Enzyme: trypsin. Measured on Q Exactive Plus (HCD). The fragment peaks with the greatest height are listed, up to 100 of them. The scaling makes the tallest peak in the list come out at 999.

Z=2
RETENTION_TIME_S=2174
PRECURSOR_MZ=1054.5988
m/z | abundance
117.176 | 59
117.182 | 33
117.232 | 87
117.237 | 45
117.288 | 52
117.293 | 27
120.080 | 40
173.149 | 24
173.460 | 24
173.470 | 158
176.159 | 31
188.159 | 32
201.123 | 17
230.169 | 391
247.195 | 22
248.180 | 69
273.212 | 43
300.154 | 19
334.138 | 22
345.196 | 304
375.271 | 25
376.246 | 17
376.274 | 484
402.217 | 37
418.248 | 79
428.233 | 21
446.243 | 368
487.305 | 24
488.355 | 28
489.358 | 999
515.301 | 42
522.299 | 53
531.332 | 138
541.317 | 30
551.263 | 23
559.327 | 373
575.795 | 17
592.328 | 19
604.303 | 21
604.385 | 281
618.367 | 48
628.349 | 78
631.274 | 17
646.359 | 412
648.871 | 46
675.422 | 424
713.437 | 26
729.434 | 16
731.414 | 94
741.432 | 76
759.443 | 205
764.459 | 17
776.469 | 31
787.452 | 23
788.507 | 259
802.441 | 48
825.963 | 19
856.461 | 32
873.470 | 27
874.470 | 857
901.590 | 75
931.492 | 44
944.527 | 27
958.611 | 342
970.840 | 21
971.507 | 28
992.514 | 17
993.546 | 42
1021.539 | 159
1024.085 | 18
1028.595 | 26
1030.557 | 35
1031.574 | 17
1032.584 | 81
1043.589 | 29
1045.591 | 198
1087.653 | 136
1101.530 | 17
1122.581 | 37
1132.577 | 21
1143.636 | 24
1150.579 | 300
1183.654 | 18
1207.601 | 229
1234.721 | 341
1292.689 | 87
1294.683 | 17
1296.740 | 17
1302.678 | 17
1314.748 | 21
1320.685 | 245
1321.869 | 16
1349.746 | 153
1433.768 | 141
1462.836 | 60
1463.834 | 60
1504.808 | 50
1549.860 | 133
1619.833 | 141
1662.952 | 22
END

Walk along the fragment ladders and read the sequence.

With m/z 1054.5988 and charge 2+, the precursor has a neutral mass of 2107.183 Da.

y-ion ladder, read starting at the C-terminus, from H2O plus a proton (19.018):
y1 376.274: +357.256 = K(+229.16)
y2 489.358: +113.084 = L/I
y3 604.385: +115.027 = D
y4 675.422: +71.037 = A
y5 788.507: +113.085 = L/I
y6 901.590: +113.083 = L/I
y7 958.611: +57.021 = G
y8 1087.653: +129.042 = E
y9 1234.721: +147.068 = F
y10 1349.746: +115.025 = D
y11 1462.836: +113.090 = L/I
y12 1549.860: +87.024 = S
y13 1662.952: +113.092 = L/I
From the final y ion to the full peptide (MH+): 445.24 = tentatively D + T, or E + S, after taking off the terminal +229.16, order unknown

b fragments, read from the N-terminus, starting with one proton (1.007):
b1 345.196: +344.189 = D with the terminal +229.16
b2 446.243: +101.047 = T
b3 559.327: +113.084 = L/I
b4 646.359: +87.032 = S
b5 759.443: +113.084 = L/I
b6 874.470: +115.027 = D
b7 1021.539: +147.069 = F
b8 1150.579: +129.040 = E
b9 1207.601: +57.022 = G
b10 1320.685: +113.084 = L/I
b11 1433.768: +113.083 = L/I
b12 1504.808: +71.040 = A
b13 1619.833: +115.025 = D
What is left from the last b ion to MH+ less water: 470.35 = tentatively K(+229.16) + L/I, order unknown

The spectrum matches [TMT6plex]-DTISLDFEGLIADIK[TMT6plex], whose calculated mass is 2107.182 Da. Telling L from I takes more than these masses.

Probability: 0.99
Ion assignments:
489.36 → y2
874.47 → b6
376.27 → y1
675.42 → y4
646.36 → b4
230.17 → tag ion
559.33 → b3
446.24 → b2
958.61 → y7
1234.72 → y9
345.20 → b1
1150.58 → b8
604.39 → y3
788.51 → y5
1320.69 → b10
1207.60 → b9
759.44 → b5
1045.59 → p-H2O²⁺
1021.54 → b7
1349.75 → y10
1433.77 → b11
1619.83 → b13
531.33 → a3
1087.65 → y8
1549.86 → y12
1292.69 → a10
418.25 → a2
628.35 → b4-H2O
741.43 → b5-H2O
901.59 → y6
1463.83 → y11 iso1
1462.84 → y11
1504.81 → b12
618.37 → a4
993.55 → a7
120.08 → F immonium
1122.58 → a8
856.46 → b6-H2O
541.32 → b3-H2O
1662.95 → y13
334.14 → internal FEG
428.23 → b2-H2O
1132.58 → b8-H2O
300.15 → internal EGL
201.12 → internal IS
1302.68 → b10-H2O